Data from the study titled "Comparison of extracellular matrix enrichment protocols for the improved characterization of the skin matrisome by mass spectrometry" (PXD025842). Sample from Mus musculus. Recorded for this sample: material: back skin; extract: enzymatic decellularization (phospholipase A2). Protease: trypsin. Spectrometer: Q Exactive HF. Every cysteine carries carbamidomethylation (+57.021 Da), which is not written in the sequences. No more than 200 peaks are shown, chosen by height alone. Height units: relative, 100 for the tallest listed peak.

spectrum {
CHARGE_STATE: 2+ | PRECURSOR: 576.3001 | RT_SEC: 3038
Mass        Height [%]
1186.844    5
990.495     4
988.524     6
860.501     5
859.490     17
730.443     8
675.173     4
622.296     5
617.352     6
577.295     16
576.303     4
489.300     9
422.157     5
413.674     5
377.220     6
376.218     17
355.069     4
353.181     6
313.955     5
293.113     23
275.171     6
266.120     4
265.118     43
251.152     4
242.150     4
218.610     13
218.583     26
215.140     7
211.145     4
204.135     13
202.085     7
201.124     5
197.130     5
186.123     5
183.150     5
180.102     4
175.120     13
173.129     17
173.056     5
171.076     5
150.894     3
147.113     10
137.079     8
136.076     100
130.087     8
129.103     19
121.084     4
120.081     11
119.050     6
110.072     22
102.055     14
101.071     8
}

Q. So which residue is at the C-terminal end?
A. Lysine, symbol K.

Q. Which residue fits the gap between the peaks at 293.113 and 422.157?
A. Peak-to-peak difference 129.044; matches glutamate (E), residue mass 129.043.

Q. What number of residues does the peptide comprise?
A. 10 amino acid residues.

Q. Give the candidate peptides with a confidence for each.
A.
1. YEELQITAGK (very strong, 98%)

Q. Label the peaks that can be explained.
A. y1 = 147.113 | y2 = 204.135 | y3 = 275.171 | y4 = 376.218 | y5 = 489.300 | y6 = 617.352 | y7 = 730.443 | y8 = 859.490 | y9 = 988.524 | b2 = 293.113 | b3 = 422.157 | y1-H2O = 129.103 | y1-NH3 = 130.087 | y2-H2O = 186.123 | a2 = 265.118 | parent²⁺ = 576.303 | IT-H2O internal = 197.130 | IT internal = 215.140 | LQ internal = 242.150 | imm(Q) = 101.071 | imm(E) = 102.055 | imm(Y) = 136.076 | imm(Y) 13C = 137.079 | a2 13C = 266.120 | y4 13C = 377.220 | y8 13C = 860.501

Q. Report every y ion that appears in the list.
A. y1, y2, y3, y4, y5, y6, y7, y8 and y9.

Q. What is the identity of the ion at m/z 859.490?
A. Peak at m/z 859.490, assigned y8: the last 8 residues (ELQITAGK), charge 1+.